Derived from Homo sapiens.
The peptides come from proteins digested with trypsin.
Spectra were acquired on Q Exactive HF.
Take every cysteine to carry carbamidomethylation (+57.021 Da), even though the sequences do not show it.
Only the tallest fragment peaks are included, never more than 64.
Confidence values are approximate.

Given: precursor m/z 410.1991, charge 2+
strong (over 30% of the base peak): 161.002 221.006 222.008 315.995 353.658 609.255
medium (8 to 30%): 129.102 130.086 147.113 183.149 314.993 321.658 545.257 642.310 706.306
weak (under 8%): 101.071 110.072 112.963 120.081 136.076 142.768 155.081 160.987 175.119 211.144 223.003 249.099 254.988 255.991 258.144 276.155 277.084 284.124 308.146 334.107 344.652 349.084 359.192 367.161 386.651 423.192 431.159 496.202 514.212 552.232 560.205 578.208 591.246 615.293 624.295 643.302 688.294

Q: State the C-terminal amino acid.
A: Residue: lysine (K).

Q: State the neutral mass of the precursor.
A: 818.384 Da. Working: subtract the proton mass 1.00728 from the m/z, then multiply by 2.

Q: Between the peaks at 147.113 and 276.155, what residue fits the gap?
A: The distance between the peaks is 129.042, which fits the residue mass of glutamate (E), 129.043.

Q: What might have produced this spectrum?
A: LPGEM(+15.99)EK, probability 99%

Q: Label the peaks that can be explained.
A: [(147.11, "y1"), (276.16, "y2"), (423.19, "y3"), (552.23, "y4"), (609.26, "y5"), (706.31, "y6"), (353.66, "y6²⁺"), (211.14, "b2"), (129.10, "y1-H2O"), (130.09, "y1-NH3"), (258.14, "y2-H2O"), (359.19, "y3-CH4SO"), (545.26, "y5-CH4SO"), (591.25, "y5-H2O"), (642.31, "y6-CH4SO"), (688.29, "y6-H2O"), (321.66, "y6-CH4SO²⁺"), (344.65, "y6-H2O²⁺"), (183.15, "a2"), (284.12, "int PGE"), (334.11, "int GEM(+15.99)"), (431.16, "int PGEM(+15.99)"), (560.21, "int PGEM(+15.99)E")]

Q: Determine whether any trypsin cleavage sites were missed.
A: None present.

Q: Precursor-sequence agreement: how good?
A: The error is -0.9 ppm, given a calculated m/z of 410.1995.